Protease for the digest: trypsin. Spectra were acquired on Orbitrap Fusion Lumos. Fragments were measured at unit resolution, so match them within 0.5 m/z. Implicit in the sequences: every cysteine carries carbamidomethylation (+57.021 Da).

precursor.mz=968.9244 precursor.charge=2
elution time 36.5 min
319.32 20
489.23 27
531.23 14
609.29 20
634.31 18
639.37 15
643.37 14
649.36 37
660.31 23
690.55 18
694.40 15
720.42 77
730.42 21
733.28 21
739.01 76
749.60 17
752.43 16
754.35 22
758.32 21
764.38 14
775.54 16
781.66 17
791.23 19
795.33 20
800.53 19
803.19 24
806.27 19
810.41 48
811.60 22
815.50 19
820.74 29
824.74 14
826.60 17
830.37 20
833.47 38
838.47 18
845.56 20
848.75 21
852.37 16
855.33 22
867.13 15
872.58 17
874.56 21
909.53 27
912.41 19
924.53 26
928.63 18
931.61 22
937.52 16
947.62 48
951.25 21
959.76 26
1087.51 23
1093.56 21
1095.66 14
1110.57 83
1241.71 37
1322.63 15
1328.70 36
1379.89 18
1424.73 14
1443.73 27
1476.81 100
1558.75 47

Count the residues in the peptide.
Residue count: 18.

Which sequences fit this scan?
SSGFDDSMYNIACGLATK (99%)

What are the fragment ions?
ion	m/z
y3	319.32
y5	489.23
b6	609.29
y6	649.36
y7	720.42
y8-H2O	815.50
y8	833.47
y9	947.62
b10-NH3	1087.51
y10-NH3	1093.56
y10	1110.57
y11	1241.71
y12	1328.70
y13	1443.73
y14	1558.75

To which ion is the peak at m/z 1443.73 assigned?
m/z 1443.73, ion y13, the last 13 residues (DSMYNIACGLATK), charge 1+.

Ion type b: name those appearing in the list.
b6.

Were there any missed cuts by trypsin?
The peptide contains none.

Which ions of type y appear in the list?
y3, y5, y6, y7, y8, y9, y10, y11, y12, y13 and y14.